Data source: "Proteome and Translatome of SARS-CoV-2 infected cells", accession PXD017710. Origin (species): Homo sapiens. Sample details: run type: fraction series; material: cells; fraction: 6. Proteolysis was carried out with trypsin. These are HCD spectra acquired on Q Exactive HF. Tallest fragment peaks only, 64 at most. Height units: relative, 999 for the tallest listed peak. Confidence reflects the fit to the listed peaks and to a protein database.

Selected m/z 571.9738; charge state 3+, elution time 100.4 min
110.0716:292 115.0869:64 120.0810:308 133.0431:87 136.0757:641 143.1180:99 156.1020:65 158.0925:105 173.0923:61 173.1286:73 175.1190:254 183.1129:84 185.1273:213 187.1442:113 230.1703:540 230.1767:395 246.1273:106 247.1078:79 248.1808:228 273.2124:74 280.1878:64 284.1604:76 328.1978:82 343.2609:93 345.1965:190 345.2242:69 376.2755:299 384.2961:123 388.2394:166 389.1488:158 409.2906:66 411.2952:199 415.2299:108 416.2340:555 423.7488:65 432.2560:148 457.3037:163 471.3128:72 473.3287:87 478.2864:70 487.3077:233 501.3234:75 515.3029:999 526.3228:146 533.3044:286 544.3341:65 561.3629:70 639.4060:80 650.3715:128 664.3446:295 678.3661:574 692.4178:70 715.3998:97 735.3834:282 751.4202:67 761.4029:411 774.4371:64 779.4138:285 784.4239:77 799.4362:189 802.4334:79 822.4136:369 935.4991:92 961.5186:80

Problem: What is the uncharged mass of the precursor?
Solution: The neutral mass is 1712.900 Da, from (m/z − 1.00728) × 3.

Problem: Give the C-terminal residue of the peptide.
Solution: It is arginine (R).

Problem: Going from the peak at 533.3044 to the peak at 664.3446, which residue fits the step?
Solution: With a residue mass of 131.0405, methionine (M) matches the gap of 131.0402.

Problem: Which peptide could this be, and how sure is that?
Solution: [TMT6plex]-DAVYTLSAMTSGIR 0.99

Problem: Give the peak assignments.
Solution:
- Imm-Y, 136.0757
- y1-NH3, 158.0925
- y1, 175.1190
- intact tag, 230.1703
- y3-NH3, 328.1978
- b1, 345.1965
- y3, 345.2242
- a2, 388.2394
- y4-NH3, 415.2299
- b2, 416.2340
- y4, 432.2560
- a3, 487.3077
- b3, 515.3029
- y5, 533.3044
- a4, 650.3715
- y6, 664.3446
- b4, 678.3661
- y7, 735.3834
- a5, 751.4202
- b5-H2O, 761.4029
- b5, 779.4138
- y8, 822.4136
- y9, 935.4991
- b7-H2O, 961.5186

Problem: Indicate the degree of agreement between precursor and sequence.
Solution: The deviation from the calculated m/z of 571.9729 is +1.5 ppm.